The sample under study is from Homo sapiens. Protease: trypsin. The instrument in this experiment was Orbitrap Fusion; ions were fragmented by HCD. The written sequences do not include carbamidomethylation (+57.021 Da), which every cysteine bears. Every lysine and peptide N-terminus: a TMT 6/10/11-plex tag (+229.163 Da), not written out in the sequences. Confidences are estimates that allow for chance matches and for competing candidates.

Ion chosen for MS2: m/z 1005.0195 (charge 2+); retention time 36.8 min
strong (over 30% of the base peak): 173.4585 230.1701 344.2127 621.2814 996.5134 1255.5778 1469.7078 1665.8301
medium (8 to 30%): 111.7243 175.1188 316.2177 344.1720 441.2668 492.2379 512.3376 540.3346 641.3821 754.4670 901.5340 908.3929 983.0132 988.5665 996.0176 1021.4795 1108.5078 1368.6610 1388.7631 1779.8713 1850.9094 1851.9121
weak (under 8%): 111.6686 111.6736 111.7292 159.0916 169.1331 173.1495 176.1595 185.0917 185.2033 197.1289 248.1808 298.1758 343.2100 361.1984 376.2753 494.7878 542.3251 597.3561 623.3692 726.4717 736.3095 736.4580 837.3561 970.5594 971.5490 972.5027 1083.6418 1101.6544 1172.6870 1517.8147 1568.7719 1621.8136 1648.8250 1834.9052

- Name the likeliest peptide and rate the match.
  1. NPVTIFSLATN[Deamidated]EMWR, probability 0.99

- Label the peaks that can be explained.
  - imm(W), 159.0916
- int PV-28, 169.1331
- y1, 175.1188
- int PV, 197.1289
- tag ion, 230.1701
- int PVT, 298.1758
- a1, 316.2177
- y2-17, 344.1720
- b1, 344.2127
- y2, 361.1984
- b2, 441.2668
- y3, 492.2379
- a3, 512.3376
- b3, 540.3346
- y4, 621.2814
- b4-18, 623.3692
- b4, 641.3821
- a5, 726.4717
- y5, 736.3095
- b5-18, 736.4580
- b5, 754.4670
- y6, 837.3561
- b6, 901.5340
- y7, 908.3929
- b7-18, 970.5594
- b7-17, 971.5490
- b7, 988.5665
- parent-18^2, 996.0176
- parent-17^2, 996.5134
- y8, 1021.4795
- b8-18, 1083.6418
- b8, 1101.6544
- y9, 1108.5078
- b9, 1172.6870
- y10, 1255.5778
- y11, 1368.6610
- b11, 1388.7631
- y12, 1469.7078
- b12, 1517.8147
- y13, 1568.7719
- y14, 1665.8301

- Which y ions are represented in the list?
  y1, y2, y3, y4, y5, y6, y7, y8, y9, y10, y11, y12, y13 and y14.

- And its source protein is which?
  Single-stranded DNA-binding protein, mitochondrial (SSBP1, Q04837), residues 52 to 66.

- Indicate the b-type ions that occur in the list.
  b1, b2, b3, b4, b5, b6, b7, b8, b9, b11 and b12.

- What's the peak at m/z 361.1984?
  m/z 361.1984 corresponds to y2, i.e. the last 2 residues (WR), charge 1+.